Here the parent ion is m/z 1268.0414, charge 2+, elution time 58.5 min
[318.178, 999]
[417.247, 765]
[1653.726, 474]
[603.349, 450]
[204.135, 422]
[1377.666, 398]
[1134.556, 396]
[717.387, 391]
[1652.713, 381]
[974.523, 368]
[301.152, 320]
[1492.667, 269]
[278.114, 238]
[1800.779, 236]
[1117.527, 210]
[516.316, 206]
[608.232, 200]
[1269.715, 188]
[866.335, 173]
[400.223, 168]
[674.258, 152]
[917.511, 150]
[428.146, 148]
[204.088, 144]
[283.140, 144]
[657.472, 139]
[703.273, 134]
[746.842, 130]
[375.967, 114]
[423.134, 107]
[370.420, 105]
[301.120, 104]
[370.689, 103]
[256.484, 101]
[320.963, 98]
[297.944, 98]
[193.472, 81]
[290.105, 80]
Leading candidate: YNTGGDQFC(cam)DGWC(cam)GSLNSVVNGK (confidence 99%)
Calculated monoisotopic mass: 2534.0591 Da
Error: +3.6 ppm
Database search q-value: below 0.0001
Observed mass: 2534.068 Da
Order taken from the database: Y1-N2, T3-D6, Q7-F8, G11-W12, S15-L16, G22-K23
Ions assigned: 204.135 y2; 278.114 b2; 301.152 y3-NH3; 318.178 y3; 400.223 y4-NH3; 417.247 y4; 423.134 internal-FC(cam)D; 516.316 y5; 603.349 y6; 608.232 b6; 717.387 y7; 746.842 y14++; 866.335 b8-NH3; 917.511 y9; 974.523 y10; 1117.527 y11-NH3; 1134.556 y11; 1377.666 y13; 1492.667 y14; 1652.713 y15; 1653.726 y15 isotope

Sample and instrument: Peptides were generated by digestion with trypsin. Fragmentation | HCD.